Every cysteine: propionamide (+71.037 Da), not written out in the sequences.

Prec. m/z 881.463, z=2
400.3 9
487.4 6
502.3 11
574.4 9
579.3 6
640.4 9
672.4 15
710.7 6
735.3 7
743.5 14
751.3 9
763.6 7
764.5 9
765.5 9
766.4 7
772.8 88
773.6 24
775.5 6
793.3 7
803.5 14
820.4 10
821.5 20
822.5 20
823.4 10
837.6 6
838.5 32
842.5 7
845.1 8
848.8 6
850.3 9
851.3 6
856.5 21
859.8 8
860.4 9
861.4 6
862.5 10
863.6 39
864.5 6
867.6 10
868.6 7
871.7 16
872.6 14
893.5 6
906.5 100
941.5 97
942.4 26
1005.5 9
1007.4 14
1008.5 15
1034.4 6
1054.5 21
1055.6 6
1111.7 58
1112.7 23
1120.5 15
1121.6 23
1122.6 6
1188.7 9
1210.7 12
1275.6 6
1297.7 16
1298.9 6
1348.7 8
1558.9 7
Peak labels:
- y4, 400.3
- y5, 487.4
- y6, 574.4
- y14-H2O++, 640.4
- y16++, 743.5
- b8-H2O, 803.5
- b8, 821.5
- b9-H2O, 860.4
- b9-H2O M+1, 861.4
- y10, 941.5
- y10 M+1, 942.4
- y11, 1054.5
- y11 M+1, 1055.6
- y12, 1111.7
- y12 M+1, 1112.7
- b12, 1188.7
- y13, 1210.7
- b13, 1275.6
- y14, 1297.7
- y14 M+1, 1298.9
- b16, 1558.9
Candidate: LYGMSVGLGPNVSSPVGK - high
Modifications: none | Formula: C78H128N20O24S | Bond coverage: 10 of 17 | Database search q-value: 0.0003 | Stretches of unproven order: L1-Y2, G3-M4, G9-V12, P15-V16, G17-K18

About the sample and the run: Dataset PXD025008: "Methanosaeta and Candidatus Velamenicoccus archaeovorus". Sample details: run type: fraction series; organism: Methanosaeta and Candidatus Velamenicoccus archaeovorus (enrichment culture); material: cells; medium: methanogenic medium with limonene as carbon source; extract: 10 000 S pellet (10kS cells); fraction: gel slice 10. Protein cleavage by trypsin. Mass spectrometer: LTQ Orbitrap Velos. Fragmentation method: CID. Expect fragment mass errors of up to 0.5 m/z.